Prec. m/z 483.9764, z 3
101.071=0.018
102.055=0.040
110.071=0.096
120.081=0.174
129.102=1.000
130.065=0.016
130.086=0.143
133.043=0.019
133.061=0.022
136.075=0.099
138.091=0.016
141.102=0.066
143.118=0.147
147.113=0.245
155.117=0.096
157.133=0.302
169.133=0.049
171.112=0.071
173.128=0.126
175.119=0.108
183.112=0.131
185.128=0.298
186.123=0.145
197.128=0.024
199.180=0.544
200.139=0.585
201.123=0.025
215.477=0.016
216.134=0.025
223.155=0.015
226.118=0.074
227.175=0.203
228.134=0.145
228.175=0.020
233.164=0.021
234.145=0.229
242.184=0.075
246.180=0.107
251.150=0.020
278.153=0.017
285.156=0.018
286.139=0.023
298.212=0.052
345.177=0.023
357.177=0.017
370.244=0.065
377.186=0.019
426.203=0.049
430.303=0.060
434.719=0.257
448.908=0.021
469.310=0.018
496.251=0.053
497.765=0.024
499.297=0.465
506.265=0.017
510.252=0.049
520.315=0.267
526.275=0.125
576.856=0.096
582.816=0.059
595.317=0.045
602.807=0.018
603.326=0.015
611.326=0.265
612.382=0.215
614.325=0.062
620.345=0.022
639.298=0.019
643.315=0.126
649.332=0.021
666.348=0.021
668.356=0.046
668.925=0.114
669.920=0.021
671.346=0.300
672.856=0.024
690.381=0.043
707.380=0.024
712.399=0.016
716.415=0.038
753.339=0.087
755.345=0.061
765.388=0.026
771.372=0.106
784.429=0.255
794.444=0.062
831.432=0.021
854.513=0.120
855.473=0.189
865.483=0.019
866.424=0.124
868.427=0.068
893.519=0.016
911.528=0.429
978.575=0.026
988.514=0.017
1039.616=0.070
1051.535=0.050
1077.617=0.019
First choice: ILALKGPNNVALVK (confidence 99%)
Formula: C67H120N18O17 | Calculated monoisotopic mass: 1448.9079 Da | Cleavages seen: 9 of 13 | From protein: Exportin-2 (100123062, A0A7M7G7W3) | Protein's organism: Nasonia vitripennis | Measured neutral mass: 1448.907 Da | Residues whose order the peaks leave open: P7-V10, A11-L12
Peak annotations: 129.102 = y1-18, 130.086 = y1-17, 147.113 = y1, 199.180 = a2, 227.175 = b2, 246.180 = y2, 285.156 = internal NVA, 298.212 = b3, 370.244 = internal ALKG, 430.303 = y4, 496.251 = internal PNNVA, 520.315 = y10^2, 576.856 = y11^2, 612.382 = y12^2, 668.925 = y13^2, 854.513 = y8, 911.528 = y9, 1039.616 = y10

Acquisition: Taxonomy: Nasonia vitripennis. Cleavage enzyme: trypsin. The spectra were recorded on Q Exactive HF.